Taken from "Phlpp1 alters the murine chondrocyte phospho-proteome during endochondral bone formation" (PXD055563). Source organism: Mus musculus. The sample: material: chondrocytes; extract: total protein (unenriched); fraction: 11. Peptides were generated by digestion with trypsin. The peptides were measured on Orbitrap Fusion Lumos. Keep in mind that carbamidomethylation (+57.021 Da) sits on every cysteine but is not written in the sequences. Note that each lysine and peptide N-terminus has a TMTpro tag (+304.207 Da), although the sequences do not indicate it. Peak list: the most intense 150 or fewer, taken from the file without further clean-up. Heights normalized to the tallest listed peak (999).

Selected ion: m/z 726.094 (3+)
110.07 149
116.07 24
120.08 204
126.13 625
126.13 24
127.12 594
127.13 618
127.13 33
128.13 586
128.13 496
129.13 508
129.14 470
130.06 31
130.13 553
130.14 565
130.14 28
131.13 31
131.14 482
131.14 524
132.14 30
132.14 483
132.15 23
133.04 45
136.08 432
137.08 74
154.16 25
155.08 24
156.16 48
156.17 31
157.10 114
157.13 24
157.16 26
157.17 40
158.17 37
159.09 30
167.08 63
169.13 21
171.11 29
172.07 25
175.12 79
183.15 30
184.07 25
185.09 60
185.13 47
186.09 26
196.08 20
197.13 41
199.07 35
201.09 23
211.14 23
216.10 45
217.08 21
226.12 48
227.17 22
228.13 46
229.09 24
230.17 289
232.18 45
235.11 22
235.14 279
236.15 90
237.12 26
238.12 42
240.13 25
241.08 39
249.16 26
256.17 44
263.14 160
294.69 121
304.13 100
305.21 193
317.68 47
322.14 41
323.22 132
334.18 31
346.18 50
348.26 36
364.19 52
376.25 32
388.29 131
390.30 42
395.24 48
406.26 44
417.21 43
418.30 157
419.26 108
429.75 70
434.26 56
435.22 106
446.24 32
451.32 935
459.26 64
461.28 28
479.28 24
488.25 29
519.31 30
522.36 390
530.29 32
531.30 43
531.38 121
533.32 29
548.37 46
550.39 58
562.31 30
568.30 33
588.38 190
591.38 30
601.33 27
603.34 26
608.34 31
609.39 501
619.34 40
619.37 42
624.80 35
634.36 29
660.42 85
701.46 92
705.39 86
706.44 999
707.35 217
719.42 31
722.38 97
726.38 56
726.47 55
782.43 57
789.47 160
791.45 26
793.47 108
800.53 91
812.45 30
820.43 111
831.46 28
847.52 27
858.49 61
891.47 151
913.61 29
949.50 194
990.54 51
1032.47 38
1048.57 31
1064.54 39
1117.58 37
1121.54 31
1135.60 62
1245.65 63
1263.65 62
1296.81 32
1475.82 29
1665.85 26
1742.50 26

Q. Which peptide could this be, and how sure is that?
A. LIEECVSQIVLHK - 0.99

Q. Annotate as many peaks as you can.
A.
ion	m/z
y1	451.32
reporter ion	126.13
reporter ion	127.13
reporter ion	127.12
reporter ion	128.13
reporter ion	130.14
reporter ion	130.13
reporter ion	131.14
reporter ion	129.13
reporter ion	128.13
reporter ion	132.14
reporter ion	131.14
reporter ion	129.14
b5	949.50
cleaved tag	305.21
y2	588.38
b4	789.47
b1	418.30
immonium H	110.07
y2^2+	294.69
b2	531.38
y3	701.46
y4	800.53
b3	660.42
b8-18	1245.65
b8	1263.65
b7	1135.60
immonium C(cam)	133.04
a1	390.30
b7-18	1117.58
reporter ion	127.13
reporter ion	131.13
b6	1048.57
reporter ion	132.14
y5	913.61
b10	1475.82
reporter ion	130.14
reporter ion	126.13
reporter ion	132.15

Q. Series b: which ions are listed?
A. b1, b2, b3, b4, b5, b6, b7, b8 and b10.

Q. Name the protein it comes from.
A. Protein diaphanous homolog 1 (Diaph1, O08808), residues 424 to 436.